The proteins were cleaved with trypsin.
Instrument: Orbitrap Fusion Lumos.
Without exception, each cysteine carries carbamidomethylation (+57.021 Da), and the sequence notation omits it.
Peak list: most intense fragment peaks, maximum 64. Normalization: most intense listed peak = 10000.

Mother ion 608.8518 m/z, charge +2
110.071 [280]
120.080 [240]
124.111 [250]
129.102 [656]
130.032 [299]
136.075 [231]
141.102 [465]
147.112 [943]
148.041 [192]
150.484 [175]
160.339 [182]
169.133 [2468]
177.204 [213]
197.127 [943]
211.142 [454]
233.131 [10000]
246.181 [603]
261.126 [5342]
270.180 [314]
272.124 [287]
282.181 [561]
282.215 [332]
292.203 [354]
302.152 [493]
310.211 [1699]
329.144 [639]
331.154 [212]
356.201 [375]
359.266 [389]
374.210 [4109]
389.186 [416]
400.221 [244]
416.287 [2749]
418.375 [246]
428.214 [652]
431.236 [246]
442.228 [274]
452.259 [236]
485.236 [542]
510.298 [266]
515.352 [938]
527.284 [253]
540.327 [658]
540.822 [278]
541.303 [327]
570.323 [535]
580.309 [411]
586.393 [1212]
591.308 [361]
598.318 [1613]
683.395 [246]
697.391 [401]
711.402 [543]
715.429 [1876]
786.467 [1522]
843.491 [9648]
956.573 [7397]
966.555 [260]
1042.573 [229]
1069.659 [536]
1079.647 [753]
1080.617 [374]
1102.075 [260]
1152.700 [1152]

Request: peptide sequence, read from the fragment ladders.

Charge 2+ and m/z 608.8518 put the neutral mass of the precursor at 1215.689 Da.

The y series goes from the C-terminus, and its starting value is water plus a proton (19.018):
y1 147.112: +128.094 = K
y2 246.181: +99.069 = V
y3 359.266: +113.085 = L/I
y4 416.287: +57.021 = G
y5 515.352: +99.065 = V
y6 586.393: +71.041 = A
y7 715.429: +129.036 = E
y8 786.467: +71.038 = A
y9 843.491: +57.024 = G
y10 956.573: +113.082 = L/I
y11 1069.659: +113.086 = L/I
MH+ - last y ion: 147.04 = M(+15.99)

b series, N-terminal residue first, counted from a proton (1.007):
b2 261.126: +260.119 = a gap that could be L/I + M(+15.99), or P + Y
b3 374.210: +113.084 = L/I
b4 431.236: +57.026 = G

This spectrum was matched to M(ox)LLGAEAVGLVK, which has a computed mass of 1215.690 Da. Caveat: nothing in these steps tells L from I.

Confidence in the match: 99%
Ions assigned:
a2 233.131
y9 843.491
y10 956.573
b2 261.126
b3 374.210
y4 416.287
y7 715.429
b3-CH4SO 310.211
y8 786.467
y6 586.393
y1 147.112
b2-CH4SO 197.127
y5 515.352
y1-H2O 129.102
internal GAEA 329.144
y2 246.181
y11 1069.659
y3 359.266
b3-H2O 356.201
internal VGL 270.180
internal AEA 272.124
b4 431.236